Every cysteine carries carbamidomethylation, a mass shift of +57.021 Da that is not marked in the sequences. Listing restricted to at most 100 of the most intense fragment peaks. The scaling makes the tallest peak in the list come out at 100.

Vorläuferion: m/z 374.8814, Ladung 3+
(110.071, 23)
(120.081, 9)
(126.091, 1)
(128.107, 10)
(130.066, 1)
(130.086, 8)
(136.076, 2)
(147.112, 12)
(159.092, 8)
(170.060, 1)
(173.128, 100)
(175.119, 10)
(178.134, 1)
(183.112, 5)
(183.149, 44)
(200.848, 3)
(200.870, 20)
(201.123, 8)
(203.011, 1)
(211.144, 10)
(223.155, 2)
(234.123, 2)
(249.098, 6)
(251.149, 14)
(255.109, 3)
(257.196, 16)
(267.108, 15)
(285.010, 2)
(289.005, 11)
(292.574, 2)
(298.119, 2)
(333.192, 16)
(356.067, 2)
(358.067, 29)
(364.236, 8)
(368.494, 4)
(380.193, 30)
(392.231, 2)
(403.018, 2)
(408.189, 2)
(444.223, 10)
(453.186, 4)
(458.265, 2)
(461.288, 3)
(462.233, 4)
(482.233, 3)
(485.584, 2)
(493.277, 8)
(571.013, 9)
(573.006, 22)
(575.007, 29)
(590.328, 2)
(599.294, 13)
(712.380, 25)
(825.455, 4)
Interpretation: SLPILHEWK
ID confidence: 0.99
Mods: none
Elemental formula: C54H83N13O13
Mass error: -0.9 ppm
Explained intensity: 65%
Organism: Apis mellifera
Peak labels: a2 at 173.128 | internal LP-CO at 183.149 | internal LHE at 380.193 | y5 at 712.380 | imm(H) at 110.071 | y2 at 333.192 | internal HE at 267.108 | internal LH at 251.149 | y4 at 599.294 | y1 at 147.112 | internal LP at 211.144 | y3-H2O at 444.223 | imm(W) at 159.092 | y1-NH3 at 130.086 | internal ILH at 364.236 | internal ILHE at 493.277 | b2 at 201.123 | internal HE-H2O at 249.098 | b2-H2O at 183.112 | internal HEW at 453.186 | y3 at 462.233 | y6 at 825.455 | internal PILH at 461.288 | internal PILHE at 590.328 | internal LH-CO at 223.155

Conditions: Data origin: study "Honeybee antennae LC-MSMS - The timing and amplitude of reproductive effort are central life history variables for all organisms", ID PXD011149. Sample from Apis mellifera. Proteins were subjected to digestion with trypsin. Acquisition instrument: Q Exactive.